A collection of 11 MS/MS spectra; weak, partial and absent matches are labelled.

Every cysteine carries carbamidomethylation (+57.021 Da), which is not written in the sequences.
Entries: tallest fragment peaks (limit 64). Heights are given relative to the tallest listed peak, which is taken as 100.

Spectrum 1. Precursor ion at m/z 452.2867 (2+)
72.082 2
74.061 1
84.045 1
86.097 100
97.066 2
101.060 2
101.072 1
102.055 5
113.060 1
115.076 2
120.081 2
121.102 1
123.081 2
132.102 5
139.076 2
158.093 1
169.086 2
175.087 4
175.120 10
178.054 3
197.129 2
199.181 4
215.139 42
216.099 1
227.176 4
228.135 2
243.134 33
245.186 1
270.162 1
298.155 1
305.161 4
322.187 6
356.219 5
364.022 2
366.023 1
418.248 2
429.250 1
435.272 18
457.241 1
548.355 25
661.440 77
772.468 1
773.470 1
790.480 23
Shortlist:
1. LELLLFR	near certain, 99%
Molecular formula: C44H74N10O10; Calculated monoisotopic mass: 902.5589 Da; Backbone bonds with an ion: 6 of 6
Assignments:
72.082 2 n/a
74.061 1 n/a
84.045 1 imm E-H2O
86.097 100 imm L/I
97.066 2 n/a
101.060 2 n/a
101.072 1 n/a
102.055 5 imm E
113.060 1 n/a
115.076 2 n/a
120.081 2 imm F
121.102 1 n/a
123.081 2 n/a
132.102 5 n/a
139.076 2 n/a
158.093 1 y1-NH3+
169.086 2 n/a
175.087 4 n/a
175.120 10 y1+
178.054 3 n/a
197.129 2 n/a
199.181 4 LL-CO internal
215.139 42 a2+
216.099 1 n/a
227.176 4 LL internal
228.135 2 n/a
243.134 33 b2+
245.186 1 n/a
270.162 1 n/a
298.155 1 n/a
305.161 4 y2-NH3+
322.187 6 y2+
356.219 5 b3+
364.022 2 n/a
366.023 1 n/a
418.248 2 y3-NH3+
429.250 1 n/a
435.272 18 y3+
457.241 1 n/a
548.355 25 y4+
661.440 77 y5+
772.468 1 y6-H2O+
773.470 1 n/a
790.480 23 y6+

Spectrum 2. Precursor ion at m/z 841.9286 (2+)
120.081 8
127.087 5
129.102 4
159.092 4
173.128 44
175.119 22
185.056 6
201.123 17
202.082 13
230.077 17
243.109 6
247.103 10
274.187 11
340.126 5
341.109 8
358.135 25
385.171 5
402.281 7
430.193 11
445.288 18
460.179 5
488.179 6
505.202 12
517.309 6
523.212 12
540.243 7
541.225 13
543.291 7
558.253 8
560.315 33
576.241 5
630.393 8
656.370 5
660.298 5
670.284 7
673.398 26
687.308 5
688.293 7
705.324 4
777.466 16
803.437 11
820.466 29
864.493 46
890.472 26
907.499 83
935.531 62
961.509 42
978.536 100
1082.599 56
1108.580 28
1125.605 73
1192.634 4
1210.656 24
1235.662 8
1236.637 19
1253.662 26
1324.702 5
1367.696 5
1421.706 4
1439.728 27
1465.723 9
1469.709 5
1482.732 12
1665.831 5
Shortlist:
1. SLDNQFEFTRLGQK	likely, 70%
Assignments:
120.081 8 imm F
127.087 5 n/a
129.102 4 y1-H2O+
159.092 4 n/a
173.128 44 a2+
175.119 22 n/a
185.056 6 n/a
201.123 17 b2+
202.082 13 n/a
230.077 17 n/a
243.109 6 n/a
247.103 10 n/a
274.187 11 n/a
340.126 5 n/a
341.109 8 n/a
358.135 25 DNQ internal
385.171 5 n/a
402.281 7 n/a
430.193 11 b4+
445.288 18 n/a
460.179 5 n/a
488.179 6 n/a
505.202 12 DNQF internal
517.309 6 n/a
523.212 12 n/a
540.243 7 b5-H2O+
541.225 13 b5-NH3+
543.291 7 n/a
558.253 8 b5+
560.315 33 n/a
576.241 5 n/a
630.393 8 n/a
656.370 5 n/a
660.298 5 n/a
670.284 7 n/a
673.398 26 n/a
687.308 5 b6-H2O+
688.293 7 b6-NH3+
705.324 4 b6+
777.466 16 n/a
803.437 11 n/a
820.466 29 n/a
864.493 46 n/a
890.472 26 n/a
907.499 83 n/a
935.531 62 n/a
961.509 42 y8-NH3+
978.536 100 y8+
1082.599 56 n/a
1108.580 28 y9-NH3+
1125.605 73 y9+
1192.634 4 n/a
1210.656 24 n/a
1235.662 8 y10-H2O+
1236.637 19 y10-NH3+
1253.662 26 y10+
1324.702 5 n/a
1367.696 5 y11+
1421.706 4 n/a
1439.728 27 n/a
1465.723 9 n/a
1469.709 5 n/a
1482.732 12 y12+
1665.831 5 n/a

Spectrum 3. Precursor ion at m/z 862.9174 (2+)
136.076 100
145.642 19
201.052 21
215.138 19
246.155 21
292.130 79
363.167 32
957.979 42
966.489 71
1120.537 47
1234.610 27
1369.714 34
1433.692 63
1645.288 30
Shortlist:
1. YQAELQQM(+15.99)ETQLAR	very likely, 90%
Molecular formula: C72H117N21O26S; Calculated monoisotopic mass: 1723.8199 Da; Backbone bonds with an ion: 4 of 13
Assignments:
136.076 100 imm Y
145.642 19 n/a
201.052 21 n/a
215.138 19 n/a
246.155 21 y2+
292.130 79 b2+
363.167 32 b3+
957.979 42 n/a
966.489 71 n/a
1120.537 47 y9+
1234.610 27 n/a
1369.714 34 n/a
1433.692 63 y12+
1645.288 30 n/a

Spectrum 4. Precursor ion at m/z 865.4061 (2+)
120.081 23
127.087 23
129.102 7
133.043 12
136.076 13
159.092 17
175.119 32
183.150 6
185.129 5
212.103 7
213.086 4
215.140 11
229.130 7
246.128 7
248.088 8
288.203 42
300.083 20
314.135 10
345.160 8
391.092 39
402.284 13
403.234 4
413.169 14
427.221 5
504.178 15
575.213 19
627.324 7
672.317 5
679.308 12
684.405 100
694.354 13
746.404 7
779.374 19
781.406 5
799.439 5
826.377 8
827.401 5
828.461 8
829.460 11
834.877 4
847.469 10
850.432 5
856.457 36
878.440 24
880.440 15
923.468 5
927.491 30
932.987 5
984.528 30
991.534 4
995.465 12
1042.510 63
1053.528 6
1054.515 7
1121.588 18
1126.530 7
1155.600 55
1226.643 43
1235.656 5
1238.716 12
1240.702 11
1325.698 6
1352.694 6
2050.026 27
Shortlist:
1. DDCLALDAGDPLADLR	near certain, 99%
Molecular formula: C71H116N20O28S; Calculated monoisotopic mass: 1728.7989 Da; Backbone bonds with an ion: 11 of 15; Source protein: Kynureninase (kynU, A0A0C7CWF7)
Assignments:
120.081 23 n/a
127.087 23 n/a
129.102 7 n/a
133.043 12 imm C(cam)
136.076 13 n/a
159.092 17 n/a
175.119 32 y1+
183.150 6 n/a
185.129 5 LA internal
212.103 7 n/a
213.086 4 DP internal
215.140 11 n/a
229.130 7 n/a
246.128 7 n/a
248.088 8 n/a
288.203 42 y2+
300.083 20 n/a
314.135 10 n/a
345.160 8 CLA internal
391.092 39 b3+
402.284 13 n/a
403.234 4 y3+
413.169 14 n/a
427.221 5 n/a
504.178 15 b4+
575.213 19 b5+
627.324 7 n/a
672.317 5 n/a
679.308 12 n/a
684.405 100 y6+
694.354 13 n/a
746.404 7 n/a
779.374 19 n/a
781.406 5 n/a
799.439 5 y7+
826.377 8 n/a
827.401 5 n/a
828.461 8 n/a
829.460 11 n/a
834.877 4 n/a
847.469 10 n/a
850.432 5 n/a
856.457 36 y8+
878.440 24 n/a
880.440 15 n/a
923.468 5 n/a
927.491 30 y9+
932.987 5 n/a
984.528 30 n/a
991.534 4 n/a
995.465 12 n/a
1042.510 63 y10+
1053.528 6 n/a
1054.515 7 n/a
1121.588 18 n/a
1126.530 7 n/a
1155.600 55 y11+
1226.643 43 y12+
1235.656 5 n/a
1238.716 12 n/a
1240.702 11 n/a
1325.698 6 n/a
1352.694 6 n/a
2050.026 27 n/a

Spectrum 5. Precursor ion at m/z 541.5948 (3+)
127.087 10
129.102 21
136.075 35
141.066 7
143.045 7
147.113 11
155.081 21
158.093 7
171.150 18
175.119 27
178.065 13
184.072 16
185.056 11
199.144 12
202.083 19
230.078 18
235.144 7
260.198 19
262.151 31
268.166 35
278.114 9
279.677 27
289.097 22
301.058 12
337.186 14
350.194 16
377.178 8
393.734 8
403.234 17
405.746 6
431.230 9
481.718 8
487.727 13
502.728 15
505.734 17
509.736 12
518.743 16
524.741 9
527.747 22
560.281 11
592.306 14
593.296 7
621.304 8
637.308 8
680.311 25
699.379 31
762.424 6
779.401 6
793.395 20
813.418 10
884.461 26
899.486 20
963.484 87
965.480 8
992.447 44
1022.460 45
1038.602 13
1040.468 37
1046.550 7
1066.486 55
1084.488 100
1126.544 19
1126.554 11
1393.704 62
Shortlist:
1. NDPGIYPSEEVM(+15.99)KK	very likely, 90%
Molecular formula: C70H111N17O25S; Calculated monoisotopic mass: 1621.7658 Da; Backbone bonds with an ion: 5 of 13; Source protein: Putrescine-binding periplasmic protein SpuD (spuD, Q9I6J1)
Assignments:
127.087 10 n/a
129.102 21 y1-H2O+
136.075 35 imm Y
141.066 7 n/a
143.045 7 n/a
147.113 11 y1+
155.081 21 n/a
158.093 7 n/a
171.150 18 n/a
175.119 27 n/a
178.065 13 n/a
184.072 16 n/a
185.056 11 n/a
199.144 12 n/a
202.083 19 a2+
230.078 18 b2+
235.144 7 n/a
260.198 19 n/a
262.151 31 n/a
268.166 35 n/a
278.114 9 n/a
279.677 27 n/a
289.097 22 n/a
301.058 12 n/a
337.186 14 n/a
350.194 16 n/a
377.178 8 n/a
393.734 8 n/a
403.234 17 n/a
405.746 6 n/a
431.230 9 n/a
481.718 8 n/a
487.727 13 n/a
502.728 15 n/a
505.734 17 n/a
509.736 12 n/a
518.743 16 n/a
524.741 9 n/a
527.747 22 n/a
560.281 11 n/a
592.306 14 n/a
593.296 7 n/a
621.304 8 n/a
637.308 8 n/a
680.311 25 n/a
699.379 31 n/a
762.424 6 n/a
779.401 6 y6+
793.395 20 n/a
813.418 10 n/a
884.461 26 n/a
899.486 20 y8-CH4SO+
963.484 87 y8+
965.480 8 n/a
992.447 44 n/a
1022.460 45 n/a
1038.602 13 n/a
1040.468 37 n/a
1046.550 7 n/a
1066.486 55 n/a
1084.488 100 n/a
1126.544 19 y9+
1126.554 11 n/a
1393.704 62 y12+

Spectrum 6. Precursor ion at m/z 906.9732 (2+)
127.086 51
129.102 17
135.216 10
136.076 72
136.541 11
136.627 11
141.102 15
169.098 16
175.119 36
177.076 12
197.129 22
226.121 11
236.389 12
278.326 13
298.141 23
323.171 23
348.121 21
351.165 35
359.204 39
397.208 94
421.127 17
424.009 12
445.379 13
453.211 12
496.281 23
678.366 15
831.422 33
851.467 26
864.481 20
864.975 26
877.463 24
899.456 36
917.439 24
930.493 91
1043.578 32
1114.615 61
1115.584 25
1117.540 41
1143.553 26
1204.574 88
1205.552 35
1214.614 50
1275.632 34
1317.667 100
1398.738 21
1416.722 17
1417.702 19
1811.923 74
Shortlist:
1. VPAEVLSSLNSIDEPSR	near certain, 99%
Molecular formula: C77H129N21O29; Calculated monoisotopic mass: 1811.9265 Da; Backbone bonds with an ion: 8 of 16
Assignments:
127.086 51 n/a
129.102 17 n/a
135.216 10 n/a
136.076 72 n/a
136.541 11 n/a
136.627 11 n/a
141.102 15 n/a
169.098 16 n/a
175.119 36 y1+
177.076 12 n/a
197.129 22 b2+
226.121 11 n/a
236.389 12 n/a
278.326 13 n/a
298.141 23 PAE internal
323.171 23 n/a
348.121 21 n/a
351.165 35 n/a
359.204 39 y3+
397.208 94 b4+
421.127 17 n/a
424.009 12 n/a
445.379 13 n/a
453.211 12 n/a
496.281 23 b5+
678.366 15 n/a
831.422 33 n/a
851.467 26 n/a
864.481 20 n/a
864.975 26 n/a
877.463 24 n/a
899.456 36 n/a
917.439 24 y8+
930.493 91 n/a
1043.578 32 n/a
1114.615 61 n/a
1115.584 25 n/a
1117.540 41 y10+
1143.553 26 n/a
1204.574 88 y11+
1205.552 35 n/a
1214.614 50 n/a
1275.632 34 n/a
1317.667 100 y12+
1398.738 21 y13-H2O+
1416.722 17 y13+
1417.702 19 n/a
1811.923 74 n/a

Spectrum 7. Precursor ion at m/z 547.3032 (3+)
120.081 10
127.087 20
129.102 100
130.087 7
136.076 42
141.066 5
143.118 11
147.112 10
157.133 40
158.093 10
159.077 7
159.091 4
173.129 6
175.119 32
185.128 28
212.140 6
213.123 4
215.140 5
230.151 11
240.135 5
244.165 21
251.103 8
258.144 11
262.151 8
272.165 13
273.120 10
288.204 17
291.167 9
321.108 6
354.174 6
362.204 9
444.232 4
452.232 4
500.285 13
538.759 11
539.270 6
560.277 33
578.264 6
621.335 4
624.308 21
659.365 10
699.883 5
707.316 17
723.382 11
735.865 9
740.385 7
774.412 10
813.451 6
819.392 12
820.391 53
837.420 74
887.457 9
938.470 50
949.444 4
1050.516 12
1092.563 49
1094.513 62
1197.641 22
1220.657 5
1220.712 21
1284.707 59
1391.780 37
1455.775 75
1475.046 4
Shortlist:
1. ALGNPARPM(+15.99)AAIVAGSK	very likely, 90%
Molecular formula: C70H122N22O21S; Calculated monoisotopic mass: 1638.8876 Da; Backbone bonds with an ion: 6 of 16; Source protein: Phosphoglycerate kinase (pgk, Q9I5Y4)
Assignments:
120.081 10 n/a
127.087 20 n/a
129.102 100 y1-H2O+
130.087 7 y1-NH3+
136.076 42 n/a
141.066 5 n/a
143.118 11 n/a
147.112 10 y1+
157.133 40 a2+
158.093 10 n/a
159.077 7 n/a
159.091 4 n/a
173.129 6 n/a
175.119 32 n/a
185.128 28 b2+
212.140 6 n/a
213.123 4 n/a
215.140 5 n/a
230.151 11 n/a
240.135 5 n/a
244.165 21 n/a
251.103 8 n/a
258.144 11 n/a
262.151 8 n/a
272.165 13 n/a
273.120 10 n/a
288.204 17 n/a
291.167 9 y3+
321.108 6 n/a
354.174 6 n/a
362.204 9 y4+
444.232 4 n/a
452.232 4 n/a
500.285 13 n/a
538.759 11 n/a
539.270 6 n/a
560.277 33 n/a
578.264 6 n/a
621.335 4 n/a
624.308 21 n/a
659.365 10 n/a
699.883 5 y14++
707.316 17 n/a
723.382 11 n/a
735.865 9 n/a
740.385 7 n/a
774.412 10 n/a
813.451 6 n/a
819.392 12 n/a
820.391 53 n/a
837.420 74 n/a
887.457 9 n/a
938.470 50 n/a
949.444 4 n/a
1050.516 12 n/a
1092.563 49 n/a
1094.513 62 n/a
1197.641 22 n/a
1220.657 5 n/a
1220.712 21 y13-CH4SO+
1284.707 59 y13+
1391.780 37 y15-CH4SO+
1455.775 75 y15+
1475.046 4 n/a

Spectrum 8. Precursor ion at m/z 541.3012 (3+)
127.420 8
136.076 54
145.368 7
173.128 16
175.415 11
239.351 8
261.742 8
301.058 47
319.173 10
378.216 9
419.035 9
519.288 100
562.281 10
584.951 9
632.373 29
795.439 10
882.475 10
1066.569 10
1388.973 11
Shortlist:
1. SLQNIALSYLSLSGR	very likely, 90%
Molecular formula: C71H120N20O23; Calculated monoisotopic mass: 1620.8835 Da; Backbone bonds with an ion: 5 of 14
Assignments:
127.420 8 n/a
136.076 54 imm Y
145.368 7 n/a
173.128 16 a2+
175.415 11 n/a
239.351 8 n/a
261.742 8 n/a
301.058 47 n/a
319.173 10 y3+
378.216 9 n/a
419.035 9 n/a
519.288 100 y5+
562.281 10 n/a
584.951 9 n/a
632.373 29 y6+
795.439 10 y7+
882.475 10 y8+
1066.569 10 n/a
1388.973 11 n/a

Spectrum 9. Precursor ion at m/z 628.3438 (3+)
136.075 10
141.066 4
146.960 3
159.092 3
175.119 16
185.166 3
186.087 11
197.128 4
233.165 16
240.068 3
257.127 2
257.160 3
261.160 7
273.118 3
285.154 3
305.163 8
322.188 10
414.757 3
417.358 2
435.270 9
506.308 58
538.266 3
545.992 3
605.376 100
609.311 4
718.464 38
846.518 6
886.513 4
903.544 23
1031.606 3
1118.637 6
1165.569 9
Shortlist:
1. FLGYQGVSGAGQIVALFR	near certain, 99%
Molecular formula: C88H135N23O23; Calculated monoisotopic mass: 1882.0101 Da; Backbone bonds with an ion: 12 of 17; Source protein: Alanine--tRNA ligase (alaS, Q9I553)
Assignments:
136.075 10 imm Y
141.066 4 n/a
146.960 3 n/a
159.092 3 n/a
175.119 16 y1+
185.166 3 n/a
186.087 11 QG internal
197.128 4 n/a
233.165 16 a2+
240.068 3 n/a
257.127 2 n/a
257.160 3 n/a
261.160 7 b2+
273.118 3 SGAG internal
285.154 3 QGV internal
305.163 8 y2-NH3+
322.188 10 y2+
414.757 3 n/a
417.358 2 n/a
435.270 9 y3+
506.308 58 y4+
538.266 3 n/a
545.992 3 n/a
605.376 100 y5+
609.311 4 b5+
718.464 38 y6+
846.518 6 y7+
886.513 4 y8-NH3+
903.544 23 y8+
1031.606 3 y10+
1118.637 6 y11+
1165.569 9 b12+

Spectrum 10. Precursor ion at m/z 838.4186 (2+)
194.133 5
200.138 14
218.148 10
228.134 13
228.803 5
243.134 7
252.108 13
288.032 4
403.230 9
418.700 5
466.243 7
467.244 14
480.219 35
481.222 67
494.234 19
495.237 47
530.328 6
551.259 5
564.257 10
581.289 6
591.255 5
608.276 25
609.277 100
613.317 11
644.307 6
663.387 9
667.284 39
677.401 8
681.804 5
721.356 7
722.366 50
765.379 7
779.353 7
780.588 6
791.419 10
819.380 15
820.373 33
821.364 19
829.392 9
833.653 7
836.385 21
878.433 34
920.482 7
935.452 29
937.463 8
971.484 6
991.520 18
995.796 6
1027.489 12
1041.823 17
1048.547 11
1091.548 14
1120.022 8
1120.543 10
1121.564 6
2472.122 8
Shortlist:
1. ELVENDRVIGGMSEK	very likely, 90%
Molecular formula: C69H118N20O26S; Calculated monoisotopic mass: 1674.8247 Da; Backbone bonds with an ion: 7 of 14; Source protein: Similar to UDP-glucose/GDP-mannose dehydrogenase (Q8KID4)
Assignments:
194.133 5 n/a
200.138 14 n/a
218.148 10 n/a
228.134 13 n/a
228.803 5 n/a
243.134 7 b2+
252.108 13 n/a
288.032 4 n/a
403.230 9 n/a
418.700 5 n/a
466.243 7 n/a
467.244 14 n/a
480.219 35 n/a
481.222 67 n/a
494.234 19 y4+
495.237 47 n/a
530.328 6 n/a
551.259 5 y5+
564.257 10 n/a
581.289 6 n/a
591.255 5 y6-NH3+
608.276 25 y6+
609.277 100 n/a
613.317 11 n/a
644.307 6 n/a
663.387 9 n/a
667.284 39 n/a
677.401 8 n/a
681.804 5 n/a
721.356 7 y7+
722.366 50 n/a
765.379 7 b14++
779.353 7 n/a
780.588 6 n/a
791.419 10 n/a
819.380 15 n/a
820.373 33 n/a
821.364 19 n/a
829.392 9 n/a
833.653 7 n/a
836.385 21 n/a
878.433 34 n/a
920.482 7 n/a
935.452 29 n/a
937.463 8 b8-H2O+
971.484 6 n/a
991.520 18 n/a
995.796 6 n/a
1027.489 12 n/a
1041.823 17 n/a
1048.547 11 n/a
1091.548 14 y10+
1120.022 8 n/a
1120.543 10 n/a
1121.564 6 n/a
2472.122 8 n/a

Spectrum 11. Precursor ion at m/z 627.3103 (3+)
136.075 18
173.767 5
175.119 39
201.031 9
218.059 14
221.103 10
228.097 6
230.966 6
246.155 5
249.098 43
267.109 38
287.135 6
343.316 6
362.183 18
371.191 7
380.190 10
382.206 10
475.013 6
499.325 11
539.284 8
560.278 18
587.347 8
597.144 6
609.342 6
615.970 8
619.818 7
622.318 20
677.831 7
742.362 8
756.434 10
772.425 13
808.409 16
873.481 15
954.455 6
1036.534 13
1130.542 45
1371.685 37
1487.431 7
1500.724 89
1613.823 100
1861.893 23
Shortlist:
1. EHLEQLPTEEERVDR	very likely, 90%
Molecular formula: C78H126N24O30; Calculated monoisotopic mass: 1878.9072 Da; Backbone bonds with an ion: 6 of 14
Assignments:
136.075 18 n/a
173.767 5 n/a
175.119 39 y1+
201.031 9 n/a
218.059 14 n/a
221.103 10 n/a
228.097 6 n/a
230.966 6 n/a
246.155 5 n/a
249.098 43 b2-H2O+
267.109 38 b2+
287.135 6 n/a
343.316 6 n/a
362.183 18 b3-H2O+
371.191 7 LEQ internal
380.190 10 b3+
382.206 10 n/a
475.013 6 n/a
499.325 11 n/a
539.284 8 n/a
560.278 18 n/a
587.347 8 n/a
597.144 6 n/a
609.342 6 n/a
615.970 8 n/a
619.818 7 n/a
622.318 20 y10++
677.831 7 y11-NH3++
742.362 8 y12-NH3++
756.434 10 n/a
772.425 13 n/a
808.409 16 n/a
873.481 15 n/a
954.455 6 n/a
1036.534 13 n/a
1130.542 45 y9+
1371.685 37 y11+
1487.431 7 n/a
1500.724 89 y12+
1613.823 100 y13+
1861.893 23 n/a

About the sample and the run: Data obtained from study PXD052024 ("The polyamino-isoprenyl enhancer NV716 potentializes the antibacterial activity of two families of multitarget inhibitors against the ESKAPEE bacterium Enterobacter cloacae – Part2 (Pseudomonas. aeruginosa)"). Sample origin: Pseudomonas aeruginosa BWHPSA046. Protease used: trypsin. Analysis was carried out on Q Exactive Plus. Fragment m/z values are singly charged equivalents where a charge could be assigned, and as recorded otherwise.